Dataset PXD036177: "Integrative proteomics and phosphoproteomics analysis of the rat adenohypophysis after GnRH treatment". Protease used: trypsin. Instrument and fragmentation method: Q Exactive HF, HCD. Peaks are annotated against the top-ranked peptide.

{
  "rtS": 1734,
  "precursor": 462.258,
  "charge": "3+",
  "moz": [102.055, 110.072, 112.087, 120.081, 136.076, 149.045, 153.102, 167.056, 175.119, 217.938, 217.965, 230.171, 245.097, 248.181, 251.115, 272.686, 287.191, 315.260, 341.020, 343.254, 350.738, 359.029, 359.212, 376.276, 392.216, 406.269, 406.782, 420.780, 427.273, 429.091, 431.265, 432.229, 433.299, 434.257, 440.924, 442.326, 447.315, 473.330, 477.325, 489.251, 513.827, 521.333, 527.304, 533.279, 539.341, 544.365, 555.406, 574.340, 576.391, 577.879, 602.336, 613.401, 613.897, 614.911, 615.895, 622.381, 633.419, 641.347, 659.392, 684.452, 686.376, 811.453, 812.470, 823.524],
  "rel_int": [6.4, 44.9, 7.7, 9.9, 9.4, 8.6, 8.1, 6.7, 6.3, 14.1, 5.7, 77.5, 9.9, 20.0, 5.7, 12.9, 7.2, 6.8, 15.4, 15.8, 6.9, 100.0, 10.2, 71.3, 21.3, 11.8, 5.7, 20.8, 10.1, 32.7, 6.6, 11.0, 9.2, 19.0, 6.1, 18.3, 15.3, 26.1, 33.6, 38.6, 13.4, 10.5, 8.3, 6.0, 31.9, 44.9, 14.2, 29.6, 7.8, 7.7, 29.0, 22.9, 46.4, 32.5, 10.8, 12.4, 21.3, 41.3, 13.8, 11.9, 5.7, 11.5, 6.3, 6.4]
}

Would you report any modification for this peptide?
Yes, this peptide has a TMT 6/10/11-plex tag on the N-terminus, oxidation on M6 and a TMT 6/10/11-plex tag on K8.

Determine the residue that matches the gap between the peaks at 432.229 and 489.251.
The residue matching the gap of 57.022 is glycine (G), residue mass 57.021.

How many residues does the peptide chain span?
Length: 8 residues.

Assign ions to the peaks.
- 376.276: y1 +K[TMT6plex]
- 539.341: y2 +Y
- 686.376: y3 +M[Oxidation]
- 392.216: y4++ +P
- 432.229: b2 +[TMT6plex]-SD
- 489.251: b3 +G
- 602.336: b4 +I
- 521.333: y2-H2O
- 622.381: y3-CH4SO
- 574.340: a4
- 440.924: prec-CH4SO+++
- 136.076: Imm-Y
- 230.171: tag ion

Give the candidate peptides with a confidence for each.
1) [TMT6plex]-SDGIPM[Oxidation]YK[TMT6plex] [99%]
Apparently also in the isolation window: [TMT6plex]-EPANIGVTK[TMT6plex]/3 at m/z 462.95, with y2 477.325, b3 527.304, y3 576.391, y4 633.419, b4 641.347, b6 811.453